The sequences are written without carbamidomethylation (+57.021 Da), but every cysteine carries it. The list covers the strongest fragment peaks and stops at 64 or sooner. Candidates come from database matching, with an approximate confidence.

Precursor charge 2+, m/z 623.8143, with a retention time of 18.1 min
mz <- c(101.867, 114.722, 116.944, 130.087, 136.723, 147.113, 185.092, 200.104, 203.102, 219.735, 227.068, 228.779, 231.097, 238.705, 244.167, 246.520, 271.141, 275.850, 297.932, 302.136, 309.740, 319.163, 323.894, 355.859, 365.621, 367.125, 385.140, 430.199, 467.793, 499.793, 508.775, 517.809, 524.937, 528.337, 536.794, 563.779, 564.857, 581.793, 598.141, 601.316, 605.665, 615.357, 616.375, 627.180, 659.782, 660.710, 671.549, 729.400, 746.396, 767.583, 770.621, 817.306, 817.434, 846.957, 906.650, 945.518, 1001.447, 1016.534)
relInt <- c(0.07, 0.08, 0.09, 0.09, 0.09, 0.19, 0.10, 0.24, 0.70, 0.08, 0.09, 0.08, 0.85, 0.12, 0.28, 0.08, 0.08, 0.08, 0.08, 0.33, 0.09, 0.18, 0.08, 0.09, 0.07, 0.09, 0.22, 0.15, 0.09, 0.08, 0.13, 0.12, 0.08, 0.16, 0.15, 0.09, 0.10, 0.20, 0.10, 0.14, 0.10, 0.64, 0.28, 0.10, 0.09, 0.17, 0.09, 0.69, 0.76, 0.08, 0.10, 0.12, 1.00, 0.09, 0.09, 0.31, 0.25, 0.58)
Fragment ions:
m/z 147.113: y1 +K
m/z 244.167: y2 +P
m/z 615.357: y6
m/z 746.396: y7 +M
m/z 817.434: y8 +A
m/z 1016.534: y10 +AQ
m/z 508.775: y10++
m/z 231.097: b2 +TE
m/z 302.136: b3 +A
m/z 430.199: b4 +Q
m/z 130.087: y1-NH3
m/z 203.102: a2
m/z 200.104: internal AQ
m/z 271.141: internal AQA
First choice: TEAQAMSGARPK (almost certain)
Mods: none | Molecular formula: C50H87N17O18S | Explained intensity: 51% | Protein match: G-protein coupled receptor-associated sorting protein 2 (GPRASP2, Q96D09) | Position in protein: 64-75 | Organism: Homo sapiens | Precursor neutral mass: 1245.614 Da | Order not fixed by the main ion series: T1-E2, S7-R10

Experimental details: Organism: Homo sapiens. The peptides come from proteins digested with trypsin. Fragmentation | HCD.